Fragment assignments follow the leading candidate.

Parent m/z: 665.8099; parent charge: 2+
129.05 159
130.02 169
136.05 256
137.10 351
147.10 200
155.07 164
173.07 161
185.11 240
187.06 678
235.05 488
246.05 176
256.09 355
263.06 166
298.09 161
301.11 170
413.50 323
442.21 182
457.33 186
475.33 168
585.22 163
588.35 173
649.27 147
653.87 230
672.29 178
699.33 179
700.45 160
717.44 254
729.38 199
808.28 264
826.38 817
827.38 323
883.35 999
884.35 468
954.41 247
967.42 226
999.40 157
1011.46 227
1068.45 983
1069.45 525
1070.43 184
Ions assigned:
y1	185.11
a2	235.05
b2-NH3	246.05
y2	256.09
b2	263.06
y8^2+	413.50
y9^2+	442.21
y5	585.22
y6	672.29
y7	729.38
y8-H2O	808.28
y8	826.38
y8 M+1	827.38
y9	883.35
y9 M+1	884.35
y10	954.41
y11	1011.46
y12	1068.45
y12 M+1	1069.45
Possible identities:
  MMGGAGPGSSLEAR(+10) (99%)
Modified residues: a heavy SILAC label on R14
Error: +0.6 ppm
Bond coverage: 10 of 13
Organism: Homo sapiens
Observed mass: 1329.605 Da
Order not shown by the fragments: S10-E12

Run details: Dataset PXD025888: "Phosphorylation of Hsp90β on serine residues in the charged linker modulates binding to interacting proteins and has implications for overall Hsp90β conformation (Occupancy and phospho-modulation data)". Taxonomy: Homo sapiens. Data were collected on Orbitrap Fusion. Fragment tolerance: 0.5 m/z.